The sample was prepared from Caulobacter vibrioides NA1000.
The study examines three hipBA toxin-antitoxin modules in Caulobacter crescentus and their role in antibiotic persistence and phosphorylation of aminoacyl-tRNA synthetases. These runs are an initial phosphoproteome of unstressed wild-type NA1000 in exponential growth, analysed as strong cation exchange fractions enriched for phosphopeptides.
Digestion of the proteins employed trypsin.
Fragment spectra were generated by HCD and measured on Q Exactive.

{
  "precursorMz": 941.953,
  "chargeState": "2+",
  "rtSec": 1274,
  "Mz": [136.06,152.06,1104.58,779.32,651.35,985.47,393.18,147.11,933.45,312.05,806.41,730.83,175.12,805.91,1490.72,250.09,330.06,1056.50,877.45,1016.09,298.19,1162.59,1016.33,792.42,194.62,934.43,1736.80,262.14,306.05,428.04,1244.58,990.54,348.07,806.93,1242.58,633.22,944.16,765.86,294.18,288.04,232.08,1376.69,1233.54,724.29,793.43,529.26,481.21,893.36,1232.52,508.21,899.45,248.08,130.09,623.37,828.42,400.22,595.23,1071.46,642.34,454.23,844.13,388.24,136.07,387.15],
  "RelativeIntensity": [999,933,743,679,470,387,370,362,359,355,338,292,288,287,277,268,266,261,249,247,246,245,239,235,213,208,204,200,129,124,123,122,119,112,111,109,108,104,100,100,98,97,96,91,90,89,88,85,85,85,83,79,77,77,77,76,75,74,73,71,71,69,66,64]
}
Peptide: (+27.99)-LRPAGQPELNPSSDMDK
Probability correct: 70%
Labelled peaks:
* 1104.58 = b10
* 779.32 = y7
* 651.35 = b6
* 393.18 = y3
* 147.11 = y1
* 933.45 = precursor-NH3^2
* 1490.72 = b14
* 877.45 = b8
* 298.19 = b2
* 1736.80 = b16
* 262.14 = y2
* 990.54 = b9
* 633.22 = internal PSSDMD
* 893.36 = y8
* 1232.52 = y11
* 508.21 = y4
* 130.09 = y1-NH3
* 595.23 = y5
* 387.15 = internal PSSD